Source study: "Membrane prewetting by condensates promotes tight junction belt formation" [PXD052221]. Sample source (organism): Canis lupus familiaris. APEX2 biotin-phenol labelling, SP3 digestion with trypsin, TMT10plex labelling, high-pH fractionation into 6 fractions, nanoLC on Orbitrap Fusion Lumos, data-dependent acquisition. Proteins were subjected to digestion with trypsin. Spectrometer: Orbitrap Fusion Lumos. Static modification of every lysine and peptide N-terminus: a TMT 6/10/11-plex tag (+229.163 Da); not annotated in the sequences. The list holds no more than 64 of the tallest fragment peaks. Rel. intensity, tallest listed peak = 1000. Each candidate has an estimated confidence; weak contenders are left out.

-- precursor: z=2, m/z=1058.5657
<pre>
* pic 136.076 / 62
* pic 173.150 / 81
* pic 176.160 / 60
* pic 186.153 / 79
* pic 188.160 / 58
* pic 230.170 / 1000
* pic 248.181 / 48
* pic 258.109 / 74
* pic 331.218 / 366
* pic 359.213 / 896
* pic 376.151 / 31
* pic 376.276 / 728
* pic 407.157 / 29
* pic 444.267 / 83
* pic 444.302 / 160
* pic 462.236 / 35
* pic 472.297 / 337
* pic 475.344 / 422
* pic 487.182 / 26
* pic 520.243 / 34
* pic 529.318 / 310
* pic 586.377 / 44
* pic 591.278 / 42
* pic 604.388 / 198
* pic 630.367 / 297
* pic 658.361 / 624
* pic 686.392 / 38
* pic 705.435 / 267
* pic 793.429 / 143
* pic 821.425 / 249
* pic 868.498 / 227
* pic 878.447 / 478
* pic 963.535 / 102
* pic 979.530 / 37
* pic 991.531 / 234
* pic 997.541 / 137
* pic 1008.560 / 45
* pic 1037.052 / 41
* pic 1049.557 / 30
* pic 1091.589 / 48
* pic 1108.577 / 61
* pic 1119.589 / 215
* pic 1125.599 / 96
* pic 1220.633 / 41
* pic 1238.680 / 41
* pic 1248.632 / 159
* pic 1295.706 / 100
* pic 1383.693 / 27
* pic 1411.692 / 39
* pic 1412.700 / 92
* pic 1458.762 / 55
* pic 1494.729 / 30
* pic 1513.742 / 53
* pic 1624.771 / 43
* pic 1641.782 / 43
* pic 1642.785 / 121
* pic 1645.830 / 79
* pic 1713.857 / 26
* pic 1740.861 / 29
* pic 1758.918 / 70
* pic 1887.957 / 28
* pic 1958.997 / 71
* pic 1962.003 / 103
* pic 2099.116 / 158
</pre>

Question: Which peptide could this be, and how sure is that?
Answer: ELGEYGLQEYTEVK
Certainty: very high

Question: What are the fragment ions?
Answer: 376.28 [y1], 475.34 [y2], 604.39 [y3], 705.44 [y4], 868.50 [y5], 997.54 [y6], 1125.60 [y7], 1238.68 [y8], 1295.71 [y9], 1458.76 [y10], 359.21 [b1], 472.30 [b2], 529.32 [b3], 658.36 [b4], 821.43 [b5], 878.45 [b6], 991.53 [b7], 1119.59 [b8], 1248.63 [b9], 1411.69 [b10], 1641.78 [b12], 1740.86 [b13], 586.38 [y3-18], 979.53 [y6-18], 1108.58 [y7-17], 1494.73 [b11-18], 1624.77 [b12-17], 331.22 [a1], 444.30 [a2], 630.37 [a4], 793.43 [a5], 963.54 [a7], 1091.59 [a8], 1220.63 [a9], 1383.69 [a10], 1049.56 [parent-18^2], 258.11 [QE internal], 407.16 [GEYG internal], 462.24 [YGLQ internal], 136.08 [immonium Y], 230.17 [whole tag]

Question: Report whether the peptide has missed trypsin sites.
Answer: Missed cleavages: none.